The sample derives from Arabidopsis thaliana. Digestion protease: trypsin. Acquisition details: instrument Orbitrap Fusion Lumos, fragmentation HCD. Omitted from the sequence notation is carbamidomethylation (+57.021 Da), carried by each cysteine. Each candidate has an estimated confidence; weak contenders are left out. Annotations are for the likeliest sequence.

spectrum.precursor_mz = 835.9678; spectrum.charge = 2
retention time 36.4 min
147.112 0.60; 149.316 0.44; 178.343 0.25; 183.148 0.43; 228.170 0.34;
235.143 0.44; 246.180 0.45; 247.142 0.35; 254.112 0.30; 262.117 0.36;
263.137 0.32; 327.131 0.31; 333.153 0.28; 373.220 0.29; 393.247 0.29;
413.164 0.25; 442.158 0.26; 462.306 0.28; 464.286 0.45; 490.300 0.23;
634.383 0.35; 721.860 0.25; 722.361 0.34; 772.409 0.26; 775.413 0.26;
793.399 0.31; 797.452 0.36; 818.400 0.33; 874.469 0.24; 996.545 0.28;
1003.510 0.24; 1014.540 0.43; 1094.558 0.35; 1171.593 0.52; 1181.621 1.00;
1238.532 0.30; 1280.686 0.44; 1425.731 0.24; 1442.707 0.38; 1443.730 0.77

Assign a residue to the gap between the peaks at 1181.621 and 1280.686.
Taking the difference yields 99.065, in agreement with valine (V), residue mass 99.068.

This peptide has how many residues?
15 residues.

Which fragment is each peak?
147.11	y1 +K
246.18	y2 +V
393.25	y3 +F
464.29	y4 +A
634.38	y6 +GI
797.45	y7 +Y
996.55	y9 +AQ
1181.62	y11 +GQ
1280.69	y12 +V
228.17	b2 +KV
490.30	b4 +YV
874.47	b8
1094.56	b10 +YG
1425.73	b13 +IAF
373.22	b3-H2O
462.31	a4
235.14	internal VY-CO
247.14	internal FV
263.14	internal VY

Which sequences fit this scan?
KVYVGQAQYGIAFVK
Match confidence: 0.99

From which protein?
Thiohydroximate-O-sulfate sulfur/sulfate-lyase (nitrile-forming) NSP1 (NSP1, Q9SDM9), residues 26 to 40 (shared; other genes: 3).